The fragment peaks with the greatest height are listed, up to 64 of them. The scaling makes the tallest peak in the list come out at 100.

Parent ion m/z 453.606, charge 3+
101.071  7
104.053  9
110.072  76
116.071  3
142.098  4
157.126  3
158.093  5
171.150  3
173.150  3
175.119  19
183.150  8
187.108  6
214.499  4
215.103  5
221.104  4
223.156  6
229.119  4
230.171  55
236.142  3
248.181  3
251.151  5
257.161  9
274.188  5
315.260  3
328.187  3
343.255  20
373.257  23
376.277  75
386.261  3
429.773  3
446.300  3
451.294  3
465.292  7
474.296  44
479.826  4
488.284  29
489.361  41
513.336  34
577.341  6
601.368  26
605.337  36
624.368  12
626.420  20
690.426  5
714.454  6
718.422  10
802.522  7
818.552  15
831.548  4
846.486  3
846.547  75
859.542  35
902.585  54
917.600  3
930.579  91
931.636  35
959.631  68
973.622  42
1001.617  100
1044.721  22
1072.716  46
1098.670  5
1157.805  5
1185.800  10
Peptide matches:
1. [+229.1629]-LMMLQHK[+229.1629] (confidence 99%)
Calculated monoisotopic mass: 1357.7980 Da
Matched intensity: 31%
Taxon: Homo sapiens
Precursor neutral mass: 1357.796 Da
Residues whose order the peaks leave open: none
Fragment matches:
101.071  imm. Q
104.053  imm. M
110.072  imm. H
230.171  cleaved tag
315.260  a1
343.255  b1
376.277  y1
446.300  a2
474.296  b2
513.336  y2
577.341  a3
605.337  b3
624.368  y3-NH3
690.426  a4
718.422  b4
846.486  b5

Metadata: The analysed material came from Homo sapiens. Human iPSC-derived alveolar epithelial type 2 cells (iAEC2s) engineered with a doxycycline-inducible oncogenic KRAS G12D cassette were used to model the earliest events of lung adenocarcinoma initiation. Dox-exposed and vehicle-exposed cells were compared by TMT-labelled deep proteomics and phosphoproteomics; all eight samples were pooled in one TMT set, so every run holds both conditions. Sample details: strain: iPSC line with NKX2-1 GFP and SFTPC tdTomato reporters; material: iPSC-derived alveolar epithelial type 2 cells; genotype: doxycycline-inducible KRAS G12D in AAVS1; extract: whole proteome; tmt mix: doxycycline vs vehicle. Digestion protease: trypsin. The mass spectrometer used for acquisition was Q Exactive HF-X. Multiply charged fragments may be listed at their singly charged m/z, since the data were charge-deconvoluted.